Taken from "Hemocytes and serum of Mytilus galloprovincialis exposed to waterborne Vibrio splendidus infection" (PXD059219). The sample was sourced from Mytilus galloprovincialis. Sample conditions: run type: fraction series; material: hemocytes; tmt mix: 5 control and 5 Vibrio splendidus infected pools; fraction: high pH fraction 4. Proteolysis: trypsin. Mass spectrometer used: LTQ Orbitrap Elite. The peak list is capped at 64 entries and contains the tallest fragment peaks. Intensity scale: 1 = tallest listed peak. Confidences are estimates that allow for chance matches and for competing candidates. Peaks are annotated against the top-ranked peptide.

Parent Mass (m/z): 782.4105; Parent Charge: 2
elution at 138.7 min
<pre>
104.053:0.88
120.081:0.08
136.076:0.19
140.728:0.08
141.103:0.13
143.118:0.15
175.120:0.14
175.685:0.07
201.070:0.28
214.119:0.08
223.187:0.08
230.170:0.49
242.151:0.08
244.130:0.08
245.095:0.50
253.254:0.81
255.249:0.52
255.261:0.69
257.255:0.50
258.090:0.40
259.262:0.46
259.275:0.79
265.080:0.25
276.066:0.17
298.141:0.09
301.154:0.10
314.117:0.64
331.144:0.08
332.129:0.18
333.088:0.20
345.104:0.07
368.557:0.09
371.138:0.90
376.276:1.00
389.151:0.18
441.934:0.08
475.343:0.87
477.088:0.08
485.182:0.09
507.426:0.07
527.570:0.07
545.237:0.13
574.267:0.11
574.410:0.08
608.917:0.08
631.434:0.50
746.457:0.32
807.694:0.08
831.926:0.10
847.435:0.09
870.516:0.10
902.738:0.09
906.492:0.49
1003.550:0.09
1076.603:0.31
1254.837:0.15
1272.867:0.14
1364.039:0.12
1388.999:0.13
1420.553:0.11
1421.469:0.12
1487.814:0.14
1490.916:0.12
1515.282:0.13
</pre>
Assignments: 104.053 -> M immonium, 214.119 -> int. GVG, 230.170 -> intact tag, 244.130 -> int. SGV, 245.095 -> b2, 276.066 -> int. C(cam)D, 314.117 -> b3-18, 331.144 -> int. GLC(cam), 332.129 -> b3, 333.088 -> int. C(cam)DG, 371.138 -> b4-18, 376.276 -> y1, 389.151 -> b4, 475.343 -> y2, 545.237 -> b6, 574.410 -> y3, 631.434 -> y4, 746.457 -> y5, 906.492 -> y6, 1076.603 -> y8
Call: (ac)-AMSGVGLC(cam)DGVVK(tmt) [99%]
Mods: acetylation on the N-terminus, carbamidomethylation on C8 and a TMT 6/10/11-plex tag on K13
Theoretical neutral mass: 1562.7999 Da
Precursor error: +4.2 ppm
Matched intensity: 49%
Cleavages seen: 11 of 12
Order not shown by the fragments: A1-M2